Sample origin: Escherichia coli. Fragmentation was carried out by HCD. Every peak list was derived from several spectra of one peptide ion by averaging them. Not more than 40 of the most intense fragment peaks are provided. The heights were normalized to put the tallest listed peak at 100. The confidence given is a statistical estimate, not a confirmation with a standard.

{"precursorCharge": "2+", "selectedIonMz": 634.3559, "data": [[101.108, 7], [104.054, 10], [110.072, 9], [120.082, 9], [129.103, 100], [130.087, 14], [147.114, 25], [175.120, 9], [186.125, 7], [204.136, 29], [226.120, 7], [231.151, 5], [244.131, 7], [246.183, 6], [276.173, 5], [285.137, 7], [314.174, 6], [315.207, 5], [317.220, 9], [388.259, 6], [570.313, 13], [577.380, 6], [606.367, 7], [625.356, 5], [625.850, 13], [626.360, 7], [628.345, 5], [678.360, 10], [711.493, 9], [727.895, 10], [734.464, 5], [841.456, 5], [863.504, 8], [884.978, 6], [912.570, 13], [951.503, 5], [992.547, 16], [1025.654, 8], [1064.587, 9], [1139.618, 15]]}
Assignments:
101.108 → a(1)
120.082 → immonium F
129.103 → y(1)-H2O
130.087 → y(1)-NH3
147.114 → y(1)
186.125 → y(2)-H2O
204.136 → y(2)
276.173 → b(2)
317.220 → y(3)
388.259 → y(4)
570.313 → y(10)++
606.367 → y(6)
625.356 → prec-H2O++
625.850 → prec-NH3++
626.360 → prec-NH3++ isotope
734.464 → y(7)
863.504 → y(8)
951.503 → b(8)
992.547 → y(9)
1064.587 → b(9)
1139.618 → y(10)
Match: KFEEKFAALGK
Confidence: 0.99
PTMs: none
Chemical formula: C60H94N14O16
Theoretical neutral mass: 1266.6972 Da
Share of listed intensity explained: 69%